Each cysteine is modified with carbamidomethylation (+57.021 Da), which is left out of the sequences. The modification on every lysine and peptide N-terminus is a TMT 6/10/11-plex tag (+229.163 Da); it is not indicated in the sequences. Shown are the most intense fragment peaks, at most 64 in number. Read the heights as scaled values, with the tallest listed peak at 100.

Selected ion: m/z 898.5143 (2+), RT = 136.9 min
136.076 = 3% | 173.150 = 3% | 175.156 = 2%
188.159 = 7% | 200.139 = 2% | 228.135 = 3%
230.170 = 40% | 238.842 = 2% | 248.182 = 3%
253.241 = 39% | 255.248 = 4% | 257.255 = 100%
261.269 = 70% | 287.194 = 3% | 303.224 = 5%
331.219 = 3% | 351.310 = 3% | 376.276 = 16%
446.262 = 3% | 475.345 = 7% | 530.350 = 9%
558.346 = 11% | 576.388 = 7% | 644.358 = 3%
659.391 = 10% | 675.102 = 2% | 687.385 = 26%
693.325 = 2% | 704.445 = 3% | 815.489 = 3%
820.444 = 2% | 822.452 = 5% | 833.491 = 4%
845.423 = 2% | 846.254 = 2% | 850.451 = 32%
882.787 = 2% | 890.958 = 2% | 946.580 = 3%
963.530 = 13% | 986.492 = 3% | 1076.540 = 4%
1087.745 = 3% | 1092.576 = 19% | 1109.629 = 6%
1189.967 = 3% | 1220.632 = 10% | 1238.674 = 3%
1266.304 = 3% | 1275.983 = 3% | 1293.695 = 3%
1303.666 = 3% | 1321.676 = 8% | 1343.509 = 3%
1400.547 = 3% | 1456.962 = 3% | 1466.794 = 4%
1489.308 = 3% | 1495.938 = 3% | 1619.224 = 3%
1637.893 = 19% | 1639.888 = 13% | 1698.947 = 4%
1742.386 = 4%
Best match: TNLEYIEQTVK
Confidence: confident, 99%
Mods: only the fixed ones
Molecular formula: C75[13C]8H136N16[15N]2O25
Calculated monoisotopic mass: 1795.0133 Da
Explained intensity: 42%
Bond coverage: 9 of 10
Protein match: C-type lectin domain family 10 member A (MGAL_10B023822, A0A8B6F8K4)
Residues: 38-48
Matched peaks: 376.276 y1; 475.345 y2; 576.388 y3; 704.445 y4; 833.491 y5; 946.580 y6; 1109.629 y7; 1238.674 y8; 331.219 b1; 558.346 b3; 687.385 b4; 850.451 b5; 963.530 b6; 1092.576 b7; 1220.632 b8; 1321.676 b9; 815.489 y5-H2O; 1303.666 b9-H2O; 303.224 a1; 530.350 a3; 659.391 a4; 822.452 a5; 136.076 immonium Y; 230.170 tag ion

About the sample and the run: Sample species: Mytilus galloprovincialis. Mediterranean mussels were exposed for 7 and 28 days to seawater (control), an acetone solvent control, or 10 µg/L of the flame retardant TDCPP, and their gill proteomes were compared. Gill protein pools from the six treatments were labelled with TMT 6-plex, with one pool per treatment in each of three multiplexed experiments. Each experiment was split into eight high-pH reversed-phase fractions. Sample conditions: run type: fraction series; material: gills; mixed conditions: control, solvent control (acetone) and TDCPP 10 µg/L at 7 and 28 days; extract: high pH reversed-phase peptide fraction; fraction: fraction 4. Digestion enzyme: trypsin. The mass spectrometer used for acquisition was LTQ Orbitrap Elite.